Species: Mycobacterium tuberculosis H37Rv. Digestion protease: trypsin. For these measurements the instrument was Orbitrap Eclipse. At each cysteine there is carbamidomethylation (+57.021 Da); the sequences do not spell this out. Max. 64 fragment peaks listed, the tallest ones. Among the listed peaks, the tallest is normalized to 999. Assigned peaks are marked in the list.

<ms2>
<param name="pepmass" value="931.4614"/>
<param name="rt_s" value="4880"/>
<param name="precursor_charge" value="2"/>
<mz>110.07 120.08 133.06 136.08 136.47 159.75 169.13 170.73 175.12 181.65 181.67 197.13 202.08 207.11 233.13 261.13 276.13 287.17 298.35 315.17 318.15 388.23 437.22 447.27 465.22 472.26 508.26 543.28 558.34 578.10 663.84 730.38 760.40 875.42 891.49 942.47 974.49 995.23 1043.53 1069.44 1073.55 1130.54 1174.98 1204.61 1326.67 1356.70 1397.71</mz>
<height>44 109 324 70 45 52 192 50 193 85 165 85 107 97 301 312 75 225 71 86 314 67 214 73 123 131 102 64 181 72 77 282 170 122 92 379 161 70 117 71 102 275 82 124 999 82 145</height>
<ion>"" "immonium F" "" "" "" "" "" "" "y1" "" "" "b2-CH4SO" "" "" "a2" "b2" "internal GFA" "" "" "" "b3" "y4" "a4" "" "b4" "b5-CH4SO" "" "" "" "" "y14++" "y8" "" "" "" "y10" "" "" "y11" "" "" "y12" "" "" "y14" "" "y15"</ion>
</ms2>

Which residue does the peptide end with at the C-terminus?
Arginine [R].

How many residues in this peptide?
Residues: 19.

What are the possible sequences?
  M[+15.9949]IGFAPVSTPDAAAEAAAR: 99%
Probably mixed in: SGGIVTQEAPIHVSNVMVVDSDGKPTR, charge 3, m/z 931.81; its peaks: b3 (202.08); b4 (315.17); y5 (558.34); y7 (760.40); y8 (875.42); y9 (974.49); y11 (1204.61)